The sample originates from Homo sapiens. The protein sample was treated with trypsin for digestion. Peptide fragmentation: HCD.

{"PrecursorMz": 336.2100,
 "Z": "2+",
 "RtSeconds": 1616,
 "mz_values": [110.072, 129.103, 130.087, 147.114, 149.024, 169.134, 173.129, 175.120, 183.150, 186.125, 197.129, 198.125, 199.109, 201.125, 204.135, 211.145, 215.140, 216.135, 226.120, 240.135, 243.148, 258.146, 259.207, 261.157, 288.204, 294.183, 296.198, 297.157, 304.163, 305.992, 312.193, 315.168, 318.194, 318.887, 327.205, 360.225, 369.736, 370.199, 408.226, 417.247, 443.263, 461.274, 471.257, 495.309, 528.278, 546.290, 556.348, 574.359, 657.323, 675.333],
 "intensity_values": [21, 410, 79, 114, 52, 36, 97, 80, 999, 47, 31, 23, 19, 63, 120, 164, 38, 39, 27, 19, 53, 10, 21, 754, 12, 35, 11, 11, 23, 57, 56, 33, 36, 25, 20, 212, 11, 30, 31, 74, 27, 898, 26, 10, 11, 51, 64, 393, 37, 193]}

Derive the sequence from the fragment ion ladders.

For the precursor at m/z 336.2100 in charge state 2+, the neutral mass is 670.405 Da.

y-ion ladder, read starting at the C-terminus, from H2O plus a proton (19.018):
y1 147.114: +128.096 = K
y2 204.135: +57.021 = G
y3 261.157: +57.022 = G
y4 360.225: +99.068 = V
y5 461.274: +101.049 = T
y6 574.359: +113.085 = L/I
Gap between the last y ion and the whole peptide (MH+): 97.05 = P

b series, reading in from the N-terminus, initial value a proton (1.007):
b2 211.145: +210.138 = a gap that fits L/I + P (order open)
b3 312.193: +101.048 = T

Matched to PITVGGK, 670.401 Da calc. These steps cannot tell L from I.

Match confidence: near certain
Fragment assignments:
129.103,y1-H2O
130.087,y1-NH3
147.114,y1
173.129,int(TV-CO)
183.150,a2
186.125,y2-H2O
197.129,int(IT-H2O)
201.125,int(TV)
204.135,y2
211.145,b2
215.140,int(IT)
240.135,int(TVG-H2O)
243.148,y3-H2O
258.146,int(TVG)
261.157,y3
294.183,b3-H2O
312.193,b3
315.168,int(TVGG)
327.205,p-H2O^2
360.225,y4
443.263,y5-H2O
461.274,y5
556.348,y6-H2O
574.359,y6